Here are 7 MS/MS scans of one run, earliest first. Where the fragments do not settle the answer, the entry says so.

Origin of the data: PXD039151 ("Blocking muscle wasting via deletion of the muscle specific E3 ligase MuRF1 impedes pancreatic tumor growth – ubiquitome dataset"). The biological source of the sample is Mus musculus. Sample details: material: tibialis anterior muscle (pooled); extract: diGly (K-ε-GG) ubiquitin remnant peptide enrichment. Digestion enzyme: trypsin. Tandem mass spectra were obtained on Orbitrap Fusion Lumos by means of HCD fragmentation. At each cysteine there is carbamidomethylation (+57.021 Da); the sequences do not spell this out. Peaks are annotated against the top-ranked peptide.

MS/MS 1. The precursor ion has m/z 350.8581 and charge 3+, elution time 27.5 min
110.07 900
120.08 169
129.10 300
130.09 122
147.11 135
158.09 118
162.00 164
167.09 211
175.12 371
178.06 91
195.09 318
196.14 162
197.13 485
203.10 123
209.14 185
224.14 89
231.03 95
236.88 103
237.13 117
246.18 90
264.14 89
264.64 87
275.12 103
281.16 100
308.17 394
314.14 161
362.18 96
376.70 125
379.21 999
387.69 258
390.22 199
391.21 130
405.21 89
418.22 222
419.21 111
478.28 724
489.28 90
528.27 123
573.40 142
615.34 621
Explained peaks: 110.07: imm H, 120.08: imm F, 158.09: y1-NH3, 167.09: internal GH-CO, 175.12: y1, 195.09: internal GH, 209.14: internal HV-CO, 224.14: b2-H2O, 237.13: internal HV, 275.12: internal HH, 281.16: b3-H2O, 308.17: y5 2+, 362.18: y3-NH3, 376.70: y6 2+, 379.21: y3, 405.21: y7 2+, 418.22: b4-H2O, 419.21: b4-NH3, 478.28: y4, 615.34: y5
Peptide call: QLGHHVGFR
Probability correct: 99%
Not ruled out: none
Mass error: +0.5 ppm
Intensity explained: 66%
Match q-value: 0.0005
Neutral mass: 1049.552 Da
Residues whose order the peaks leave open: Q1-L2, G7-F8

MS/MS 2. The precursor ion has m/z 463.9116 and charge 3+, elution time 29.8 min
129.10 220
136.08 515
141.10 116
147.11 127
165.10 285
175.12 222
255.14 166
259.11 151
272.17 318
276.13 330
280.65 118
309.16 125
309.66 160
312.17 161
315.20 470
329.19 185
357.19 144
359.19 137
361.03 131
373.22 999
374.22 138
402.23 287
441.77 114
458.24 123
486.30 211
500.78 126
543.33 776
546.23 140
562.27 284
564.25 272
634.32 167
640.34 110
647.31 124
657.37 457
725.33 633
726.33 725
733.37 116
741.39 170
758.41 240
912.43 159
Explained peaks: 175.12: y1, 255.14: y2-NH3, 259.11: b2-NH3, 272.17: y2, 276.13: b2, 329.19: y6 2+, 357.19: internal NK[GG], 373.22: y3, 458.24: prec-NH3 3+, 486.30: y4, 500.78: y8 2+, 543.33: y5, 640.34: y6-NH3, 657.37: y6, 733.37: b5, 741.39: y7-NH3, 758.41: y7
Peptide call: FQNK[GG]TNGITPR
Probability correct: 99%
Not ruled out: none
Mass error: -2.2 ppm
Intensity explained: 46%
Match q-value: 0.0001
Neutral mass: 1388.713 Da
Residues whose order the peaks leave open: F1-Q2

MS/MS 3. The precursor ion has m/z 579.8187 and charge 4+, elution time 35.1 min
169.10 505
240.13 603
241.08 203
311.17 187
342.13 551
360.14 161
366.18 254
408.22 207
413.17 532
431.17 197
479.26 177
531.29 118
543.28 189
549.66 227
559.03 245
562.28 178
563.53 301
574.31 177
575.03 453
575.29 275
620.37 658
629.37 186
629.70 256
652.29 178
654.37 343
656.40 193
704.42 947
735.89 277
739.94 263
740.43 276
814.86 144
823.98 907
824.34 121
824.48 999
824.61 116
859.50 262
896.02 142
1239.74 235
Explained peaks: 169.10: internal AP, 240.13: internal APA, 241.08: b2-H2O, 311.17: internal APAA, 342.13: b3-H2O, 360.14: b3, 408.22: internal PAAPA, 413.17: b4-H2O, 431.17: b4, 479.26: internal PAAPAA, 549.66: y15 3+, 620.37: y10 2+, 629.37: y18 3+, 629.70: y18 3+ isotope, 652.29: b7-H2O, 704.42: y12 2+, 739.94: y13 2+, 823.98: y15 2+, 824.48: y15 2+ isotope, 859.50: y16 2+, 1239.74: y10
Peptide call: [Acetyl]-SETAPAAPAAPAPAEKTPVK[GG]KK
Probability correct: 40%
Not ruled out: [Acetyl]-SETAPAAPAAPAPAEKTPVKK[GG]K - 30%; [Acetyl]-SETAPAAPAAPAPAEK[GG]TPVKKK - 15%
The fragments leave the site open.
Neutral mass: 2315.246 Da

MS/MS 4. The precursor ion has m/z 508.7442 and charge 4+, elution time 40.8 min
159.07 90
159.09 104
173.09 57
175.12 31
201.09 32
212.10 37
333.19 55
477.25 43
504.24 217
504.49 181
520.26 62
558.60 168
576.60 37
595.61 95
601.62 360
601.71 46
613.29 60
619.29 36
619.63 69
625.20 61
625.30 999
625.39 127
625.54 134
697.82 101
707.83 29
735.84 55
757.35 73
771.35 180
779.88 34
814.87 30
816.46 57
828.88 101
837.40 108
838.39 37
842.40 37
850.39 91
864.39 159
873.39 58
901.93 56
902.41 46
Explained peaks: 159.07: b2, 159.09: imm W, 173.09: internal TA, 201.09: internal AE, 212.10: b3-H2O, 333.19: y2, 477.25: y10 3+, 504.24: prec-H2O 4+, 504.49: prec-NH3 4+, 520.26: y11 3+, 558.60: y12 3+, 601.62: y13 3+, 625.30: y14 3+, 779.88: y11 2+, 828.88: y12-NH3 2+, 837.40: y12 2+, 850.39: b14 2+, 901.93: y13 2+
Peptide call: GTAEDEERLEREHFWK
Probability correct: 90%
Not ruled out: none
Mass error: +1.5 ppm
Intensity explained: 64%
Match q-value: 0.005
Neutral mass: 2030.948 Da
Residues whose order the peaks leave open: G1-T2, E7-F14, W15-K16

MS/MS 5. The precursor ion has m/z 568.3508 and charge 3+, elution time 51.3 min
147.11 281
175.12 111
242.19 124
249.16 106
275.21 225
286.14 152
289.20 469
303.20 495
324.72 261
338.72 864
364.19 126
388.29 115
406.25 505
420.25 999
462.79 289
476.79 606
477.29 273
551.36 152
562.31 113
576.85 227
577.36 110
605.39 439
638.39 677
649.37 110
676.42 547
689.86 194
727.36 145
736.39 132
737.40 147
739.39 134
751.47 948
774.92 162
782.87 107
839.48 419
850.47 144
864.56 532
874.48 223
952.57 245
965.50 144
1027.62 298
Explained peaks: 147.11: y1, 242.19: internal LK, 275.21: y2, 303.20: b5 2+, 338.72: b6 2+, 364.19: internal ISY, 388.29: y3, 420.25: b7 2+, 476.79: b8 2+, 551.36: y4, 576.85: b10 2+, 605.39: b5, 638.39: y5, 649.37: b11-H2O 2+, 676.42: b6, 751.47: y6, 839.48: b7, 864.56: y7, 952.57: b8, 1027.62: y8
Peptide call: LVRVHAYIISYLKK
Probability correct: 99%
Not ruled out: none
Mass error: +0.7 ppm
Intensity explained: 68%
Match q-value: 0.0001
Neutral mass: 1702.031 Da
Residues whose order the peaks leave open: L1-H5

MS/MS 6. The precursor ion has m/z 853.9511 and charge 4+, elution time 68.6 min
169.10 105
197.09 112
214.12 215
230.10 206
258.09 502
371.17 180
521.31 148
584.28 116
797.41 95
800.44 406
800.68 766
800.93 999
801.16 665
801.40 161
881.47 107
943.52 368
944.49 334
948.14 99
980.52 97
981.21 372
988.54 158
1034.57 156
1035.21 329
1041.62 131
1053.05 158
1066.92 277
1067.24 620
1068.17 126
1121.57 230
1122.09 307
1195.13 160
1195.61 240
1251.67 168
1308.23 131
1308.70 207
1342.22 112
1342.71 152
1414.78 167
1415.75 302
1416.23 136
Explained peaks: 197.09: b2-NH3, 214.12: b2, 371.17: internal PCI, 521.31: y9 2+, 584.28: b5, 797.41: b8, 881.47: y15 2+, 943.52: y25 3+, 981.21: y26 3+, 988.54: y17 2+, 1034.57: y27 3+, 1041.62: y9, 1053.05: y18 2+, 1121.57: y19 2+, 1195.13: y20 2+, 1251.67: y21 2+, 1308.23: y22 2+, 1342.71: y12, 1414.78: y25 2+
Peptide call: VNPCIGGVILFHETLYQKADDGRPFPQVIK via the M+1 peak
Probability correct: 85%
Not ruled out: VNPCIGGVILFHETLYEKADDGRPFPQVIK - 5%
More than one sequence is compatible with the scan.
Intensity explained: 32%
Neutral mass: 3411.775 Da (M+1 peak)
Residues whose order the peaks leave open: V1-N2, G6-V8, T14-L15, Y16-K18, A19-D21, G22-K30

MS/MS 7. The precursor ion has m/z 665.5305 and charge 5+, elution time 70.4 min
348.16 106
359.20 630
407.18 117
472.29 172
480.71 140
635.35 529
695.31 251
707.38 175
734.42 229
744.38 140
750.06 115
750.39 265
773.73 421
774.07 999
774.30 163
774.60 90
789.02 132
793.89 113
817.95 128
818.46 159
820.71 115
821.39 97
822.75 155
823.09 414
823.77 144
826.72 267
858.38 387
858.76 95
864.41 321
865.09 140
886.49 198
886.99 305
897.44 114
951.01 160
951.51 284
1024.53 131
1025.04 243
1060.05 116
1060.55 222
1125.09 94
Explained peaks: 348.16: b6 2+, 359.20: y3, 472.29: y4, 635.35: y5, 695.31: b6, 734.42: y6, 750.06: y19 3+, 750.39: y19 3+ isotope, 773.73: y20 3+, 774.07: y20 3+ isotope, 817.95: y14 2+, 818.46: y14 2+ isotope, 822.75: y21 3+, 858.38: b7, 886.49: y15 2+, 886.99: y15 2+ isotope, 951.01: y16 2+, 951.51: y16 2+ isotope, 1024.53: y17 2+, 1025.04: y17 2+ isotope, 1060.05: y18 2+, 1060.55: y18 2+ isotope
Peptide call: LDHNTNYFAEAFEHNGRPYSLLVYIPSR
Probability correct: 90%
Not ruled out: none
Mass error: +0.0 ppm
Intensity explained: 68%
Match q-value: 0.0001
Neutral mass: 3322.616 Da
Residues whose order the peaks leave open: L1-N6, N15-L22, P26-R28